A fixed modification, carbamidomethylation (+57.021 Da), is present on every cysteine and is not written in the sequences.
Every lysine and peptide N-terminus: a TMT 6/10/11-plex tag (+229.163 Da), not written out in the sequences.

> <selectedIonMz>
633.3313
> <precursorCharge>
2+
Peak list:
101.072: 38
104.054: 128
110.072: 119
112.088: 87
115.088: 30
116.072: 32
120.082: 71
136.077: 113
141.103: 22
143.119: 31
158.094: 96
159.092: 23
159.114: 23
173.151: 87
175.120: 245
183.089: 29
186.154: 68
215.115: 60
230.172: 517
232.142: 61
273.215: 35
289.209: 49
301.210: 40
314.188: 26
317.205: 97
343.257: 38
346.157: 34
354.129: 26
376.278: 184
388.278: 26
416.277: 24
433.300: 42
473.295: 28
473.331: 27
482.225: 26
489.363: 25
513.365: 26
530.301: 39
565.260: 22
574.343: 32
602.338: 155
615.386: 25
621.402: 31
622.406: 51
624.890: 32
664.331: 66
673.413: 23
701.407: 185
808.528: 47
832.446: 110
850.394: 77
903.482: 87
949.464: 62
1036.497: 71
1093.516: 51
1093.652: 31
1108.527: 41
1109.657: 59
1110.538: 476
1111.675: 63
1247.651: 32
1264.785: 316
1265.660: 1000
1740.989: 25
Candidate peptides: {"SVGEVMAMGR": 0.99}
Calculated monoisotopic mass: 1264.6471 Da; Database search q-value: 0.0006; From protein: Carbamoyl phosphate synthase large chain (carB2, Q0K8Y0); Residues: 387-396; Protein's organism: Cupriavidus necator; Observed mass: 1264.648 Da; Order not fixed by the main ion series: none
Peak identities:
104.054 → M immonium
112.088 → R-NH3 immonium
158.094 → y(1)-NH3
175.120 → y(1)
215.115 → y(2)-NH3
230.172 → cleaved tag
232.142 → y(2)
289.209 → a(1)
317.205 → b(1)
346.157 → y(3)-NH3
388.278 → a(2)
416.277 → b(2)
473.295 → b(3)
565.260 → y(5)
574.343 → a(4)
602.338 → b(4)
664.331 → y(6)
673.413 → a(5)
701.407 → b(5)
832.446 → b(6)
850.394 → y(8)
903.482 → b(7)
949.464 → y(9)
1265.660 → precursor

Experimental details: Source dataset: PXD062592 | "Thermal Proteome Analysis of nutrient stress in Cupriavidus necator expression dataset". The sample comes from Cupriavidus necator H16. Sample details: strain: H16; material: cells. Enzymatic digestion was performed using trypsin. Source instrument: Q Exactive. Where isotope peaks gave a fragment's charge, it was converted to its singly charged m/z.